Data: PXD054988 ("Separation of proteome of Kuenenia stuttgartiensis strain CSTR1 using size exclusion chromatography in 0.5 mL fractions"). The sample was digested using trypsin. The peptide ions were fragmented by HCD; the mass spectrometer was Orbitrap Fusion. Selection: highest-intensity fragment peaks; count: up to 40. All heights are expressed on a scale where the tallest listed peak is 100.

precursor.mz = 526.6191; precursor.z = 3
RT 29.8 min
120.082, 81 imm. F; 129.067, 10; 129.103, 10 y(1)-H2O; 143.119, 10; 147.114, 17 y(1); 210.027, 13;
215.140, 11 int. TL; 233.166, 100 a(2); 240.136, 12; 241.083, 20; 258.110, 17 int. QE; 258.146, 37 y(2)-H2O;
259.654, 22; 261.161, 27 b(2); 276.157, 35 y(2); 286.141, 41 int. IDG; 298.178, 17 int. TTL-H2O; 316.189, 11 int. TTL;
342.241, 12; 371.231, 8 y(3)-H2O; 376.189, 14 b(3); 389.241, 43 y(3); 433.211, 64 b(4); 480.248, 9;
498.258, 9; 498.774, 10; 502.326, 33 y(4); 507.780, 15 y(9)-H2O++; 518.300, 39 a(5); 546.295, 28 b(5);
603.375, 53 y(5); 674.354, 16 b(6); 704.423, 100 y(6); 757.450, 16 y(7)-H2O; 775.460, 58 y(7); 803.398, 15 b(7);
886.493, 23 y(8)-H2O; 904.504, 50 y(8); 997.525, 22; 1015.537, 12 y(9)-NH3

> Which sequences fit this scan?
FIDGIQEATTLIEK
Estimated probability: 99%

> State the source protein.
CBS domain-containing protein (kuste3937, Q1Q3V8, Kuenenia stuttgartiensis), residues 368 to 381 (other genes whose proteins hold it: 1).

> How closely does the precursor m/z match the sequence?
Theoretical m/z = 526.6189, thus error = +0.4 ppm.